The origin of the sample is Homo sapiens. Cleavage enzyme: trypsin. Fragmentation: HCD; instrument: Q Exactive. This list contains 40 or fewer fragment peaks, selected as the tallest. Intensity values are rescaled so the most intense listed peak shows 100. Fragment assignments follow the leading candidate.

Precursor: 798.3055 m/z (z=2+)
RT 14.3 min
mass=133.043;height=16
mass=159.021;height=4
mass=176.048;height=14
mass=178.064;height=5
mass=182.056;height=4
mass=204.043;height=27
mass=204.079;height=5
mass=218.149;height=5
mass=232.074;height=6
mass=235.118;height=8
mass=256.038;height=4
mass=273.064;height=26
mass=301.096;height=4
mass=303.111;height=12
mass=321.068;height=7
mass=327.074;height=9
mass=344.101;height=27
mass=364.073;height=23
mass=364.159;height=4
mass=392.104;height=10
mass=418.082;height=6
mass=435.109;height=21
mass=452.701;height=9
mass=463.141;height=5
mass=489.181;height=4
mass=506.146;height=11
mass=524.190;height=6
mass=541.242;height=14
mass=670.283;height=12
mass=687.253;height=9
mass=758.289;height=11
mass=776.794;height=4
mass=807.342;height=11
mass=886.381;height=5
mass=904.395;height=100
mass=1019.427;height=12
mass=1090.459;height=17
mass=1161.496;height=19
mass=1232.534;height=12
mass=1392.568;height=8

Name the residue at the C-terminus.
K (lysine).

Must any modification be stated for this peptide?
Yes. Present: carbamylation on the N-terminus, carbamidomethylation on C1, carbamidomethylation on C2 and carbamidomethylation on C10.

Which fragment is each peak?
y2 +AK at 218.149, y4 +C[+57.0215]Y at 541.242, y5 +E at 670.283, y6 +H at 807.342, y7 +P at 904.395, y7++ at 452.701, y8 +D at 1019.427, y9 +A at 1090.459, y10 +A at 1161.496, y11 +A at 1232.534, y12 +C[+57.0215] at 1392.568, b1 +[+43.0058]-C[+57.0215] at 204.043, b2 +C[+57.0215] at 364.073, b3 +A at 435.109, b4 +A at 506.146, y7-H2O at 886.381, a1 at 176.048, internal C[+57.0215]A-CO at 204.079, internal C[+57.0215]A at 232.074, internal PH at 235.118, internal C[+57.0215]AA at 303.111, internal PHE at 364.159, internal PHEC[+57.0215] at 524.190, internal PHEC[+57.0215]Y at 687.253, internal PHEC[+57.0215]YA at 758.289, Imm-C(cam) at 133.043

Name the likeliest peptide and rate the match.
[+43.0058]-C[+57.0215]C[+57.0215]AAADPHEC[+57.0215]YAK
Match probability: 0.90
Alternative assignments: n/a

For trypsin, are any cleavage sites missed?
There are none.

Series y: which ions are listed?
y2, y4, y5, y6, y7, y8, y9, y10, y11 and y12.

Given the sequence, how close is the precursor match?
The m/z should be 798.3054 in theory, so the error is +0.1 ppm.

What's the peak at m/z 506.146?
At m/z 506.146 the ion is b4, which denotes the first 4 residues (CCAA), charge 1+.